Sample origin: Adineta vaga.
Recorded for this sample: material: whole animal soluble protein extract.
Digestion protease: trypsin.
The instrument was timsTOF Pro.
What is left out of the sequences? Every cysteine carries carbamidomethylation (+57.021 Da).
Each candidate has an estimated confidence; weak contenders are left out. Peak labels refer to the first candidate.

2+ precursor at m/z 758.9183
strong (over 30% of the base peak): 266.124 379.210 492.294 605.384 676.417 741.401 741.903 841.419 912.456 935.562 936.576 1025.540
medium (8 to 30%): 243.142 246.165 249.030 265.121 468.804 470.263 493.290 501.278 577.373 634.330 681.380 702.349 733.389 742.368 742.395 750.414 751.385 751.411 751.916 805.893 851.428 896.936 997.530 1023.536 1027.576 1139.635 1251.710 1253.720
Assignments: 841.419: y6; 912.456: y7 +A; 1025.540: y8 +L; 1251.710: y10 +LL; 266.124: b2 +HQ; 379.210: b3 +L; 492.294: b4 +L; 605.384: b5 +L; 676.417: b6 +A; 681.380: y11-H2O²⁺; 750.414: precursor-NH3²⁺
Candidates, best first:
- HQLLLAFQEYVR (90%)
Monoisotopic mass: 1515.8198 Da | Precursor mass error: +1.5 ppm | Explained intensity: 44% | Backbone bonds with an ion: 5 of 11 | Residues the ladder does not order: H1-Q2, F7-R12